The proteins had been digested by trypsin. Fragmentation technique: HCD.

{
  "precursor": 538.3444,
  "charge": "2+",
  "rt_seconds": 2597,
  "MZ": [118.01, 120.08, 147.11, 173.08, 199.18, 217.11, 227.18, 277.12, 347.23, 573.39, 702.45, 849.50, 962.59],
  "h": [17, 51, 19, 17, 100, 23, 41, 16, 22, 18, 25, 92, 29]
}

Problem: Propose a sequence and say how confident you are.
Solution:
* ILFELLSLK | 0.99

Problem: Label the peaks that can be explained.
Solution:
y1 147.11
y3 347.23
y5 573.39
y6 702.45
y7 849.50
y8 962.59
b2 227.18
a2 199.18
internal FE 277.12
immonium F 120.08

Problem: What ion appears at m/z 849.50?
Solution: The annotation at m/z 849.50 is y7, which stands for the last 7 residues (FELLSLK), charge 1+.

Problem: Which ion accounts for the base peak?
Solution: At m/z 199.18: a2, corresponding to the first 2 residues (IL), charge 1+, minus CO.